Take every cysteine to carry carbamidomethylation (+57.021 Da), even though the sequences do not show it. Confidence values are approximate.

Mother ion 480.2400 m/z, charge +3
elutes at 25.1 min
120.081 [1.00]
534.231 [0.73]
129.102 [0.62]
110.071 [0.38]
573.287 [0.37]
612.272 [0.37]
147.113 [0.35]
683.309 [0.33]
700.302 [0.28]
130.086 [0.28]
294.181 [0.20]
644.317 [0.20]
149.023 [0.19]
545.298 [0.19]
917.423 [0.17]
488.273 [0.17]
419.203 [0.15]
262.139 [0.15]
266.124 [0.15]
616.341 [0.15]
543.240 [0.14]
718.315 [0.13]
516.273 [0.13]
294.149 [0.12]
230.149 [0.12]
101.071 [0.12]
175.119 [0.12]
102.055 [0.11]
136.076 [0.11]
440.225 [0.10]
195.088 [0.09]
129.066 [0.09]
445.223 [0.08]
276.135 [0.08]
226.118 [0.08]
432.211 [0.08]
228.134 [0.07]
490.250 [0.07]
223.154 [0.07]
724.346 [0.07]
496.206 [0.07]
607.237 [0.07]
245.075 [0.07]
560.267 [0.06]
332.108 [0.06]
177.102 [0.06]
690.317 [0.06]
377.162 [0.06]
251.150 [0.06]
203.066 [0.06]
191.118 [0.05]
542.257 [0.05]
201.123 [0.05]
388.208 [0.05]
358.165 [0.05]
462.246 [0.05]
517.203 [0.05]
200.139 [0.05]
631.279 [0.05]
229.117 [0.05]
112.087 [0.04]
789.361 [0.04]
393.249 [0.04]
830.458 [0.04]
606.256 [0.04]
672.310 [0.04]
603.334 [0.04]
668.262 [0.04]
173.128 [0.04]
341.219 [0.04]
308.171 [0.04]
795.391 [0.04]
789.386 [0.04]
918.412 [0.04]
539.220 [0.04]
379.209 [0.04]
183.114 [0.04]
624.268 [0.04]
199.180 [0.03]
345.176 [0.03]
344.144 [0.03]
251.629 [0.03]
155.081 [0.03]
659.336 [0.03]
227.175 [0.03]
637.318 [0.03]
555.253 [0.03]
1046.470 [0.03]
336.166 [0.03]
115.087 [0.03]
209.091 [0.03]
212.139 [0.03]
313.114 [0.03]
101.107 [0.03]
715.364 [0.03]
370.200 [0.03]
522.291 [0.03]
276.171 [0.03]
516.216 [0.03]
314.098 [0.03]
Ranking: {"AGHIHGAASDEVFK": 0.99}
Mods: none
Calculated monoisotopic mass: 1437.7001 Da
Error: -1.3 ppm
Share of listed intensity explained: 45%
Cleavages seen: 12 of 13
Neutral mass: 1437.698 Da
Annotated peaks: 147.113 is y1 +K, 294.181 is y2 +F, 393.249 is y3 +V, 522.291 is y4 +E, 637.318 is y5 +D, 724.346 is y6 +S, 795.391 is y7 +A, 129.066 is b2 +AG, 266.124 is b3 +H, 379.209 is b4 +I, 516.273 is b5 +H, 573.287 is b6 +G, 715.364 is b8 +AA, 917.423 is b10 +SD, 1046.470 is b11 +E, 129.102 is y1-H2O, 130.086 is y1-NH3, 276.171 is y2-H2O, 101.071 is a2, 488.273 is a5, 545.298 is a6, 308.171 is int(GHI), 314.098 is int(SDE-H2O), 332.108 is int(SDE), 344.144 is int(DEV), 388.208 is int(HIH), 101.107 is Imm-K, 102.055 is Imm-E, 110.071 is Imm-H, 120.081 is Imm-F
Looks chimeric with: RFDDPSVQSDM(+15.99)K [z=3] - 294.149 is y2, 419.203 is b3, 496.206 is y4, 534.231 is b4, 624.268 is y5, 631.279 is b5, 718.315 is b6

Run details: Biological source: Schistosoma mansoni. Conditions of this sample: material: male posterior third (back end); time: adult, 45 days after mouse infection; sex: male. Enzyme used for proteolysis: trypsin.